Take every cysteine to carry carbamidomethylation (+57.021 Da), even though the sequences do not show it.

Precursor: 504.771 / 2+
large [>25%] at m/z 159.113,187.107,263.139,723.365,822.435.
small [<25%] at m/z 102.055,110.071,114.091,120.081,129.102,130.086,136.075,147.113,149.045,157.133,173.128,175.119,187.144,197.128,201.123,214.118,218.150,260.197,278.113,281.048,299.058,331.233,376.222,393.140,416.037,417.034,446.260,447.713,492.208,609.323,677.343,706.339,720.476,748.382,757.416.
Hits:
1. SVVNYDIAK - 99%
Modified residues: none; Molecular formula: C45H73N11O15; Theoretical neutral mass: 1007.5288 Da; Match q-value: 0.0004; Residues whose order the peaks leave open: S1-V2
Assignments: y1-H2O 129.102, y1-NH3 130.086, imm(Y) 136.075, y1 147.113, a2 159.113, b2 187.107, y2-NH3 201.123, int VN 214.118, y2 218.150, int NY 278.113, y3 331.233, int NYD 393.140, y4 446.260, int VNYD 492.208, y5 609.323, y6-NH3 706.339, y6 723.365, y7 822.435

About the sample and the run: Taxonomy: Nicotiana benthamiana. Sample conditions: material: leaf nuclear fractions and isolated Cajal bodies; extract: fluorescence-activated sorted nuclei and particles, crosslink reversed; method: label-free, Orbitrap Exploris 480, top20 HCD; pooled peak list. The proteins underwent trypsin digestion. Note that fragments of known charge are reported as if singly charged.